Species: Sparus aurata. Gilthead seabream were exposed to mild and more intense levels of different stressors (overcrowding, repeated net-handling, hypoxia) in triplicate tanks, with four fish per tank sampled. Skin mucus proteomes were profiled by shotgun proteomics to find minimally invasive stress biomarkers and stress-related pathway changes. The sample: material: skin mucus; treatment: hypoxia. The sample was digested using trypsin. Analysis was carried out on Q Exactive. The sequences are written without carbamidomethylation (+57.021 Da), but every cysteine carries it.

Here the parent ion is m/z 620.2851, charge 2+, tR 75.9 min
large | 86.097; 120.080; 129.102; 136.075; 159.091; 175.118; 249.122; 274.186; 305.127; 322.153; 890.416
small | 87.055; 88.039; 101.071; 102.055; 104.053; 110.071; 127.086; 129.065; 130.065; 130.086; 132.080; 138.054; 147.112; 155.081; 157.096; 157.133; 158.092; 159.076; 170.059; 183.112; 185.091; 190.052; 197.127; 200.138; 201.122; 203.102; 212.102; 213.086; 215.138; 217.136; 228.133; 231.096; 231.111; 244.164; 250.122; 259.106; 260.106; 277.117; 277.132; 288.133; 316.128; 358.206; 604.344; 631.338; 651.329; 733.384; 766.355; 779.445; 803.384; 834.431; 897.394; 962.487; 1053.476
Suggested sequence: WYSGDELDVR (99%)
PTMs: none
Calculated mass: 1238.5568 Da
Precursor error: -0.9 ppm
Bond coverage: 6 of 9
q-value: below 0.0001
Species: Sparus aurata
Order not fixed by the main ion series: G4-D5, E6-D8
Interpreted peaks:
86.10 immonium L/I
890.42 y8
274.19 y2
175.12 y1
159.09 immonium W
322.15 a2
136.08 immonium Y
102.06 immonium E
1053.48 y9
631.34 y5
803.38 y7
158.09 y1-NH3
88.04 immonium D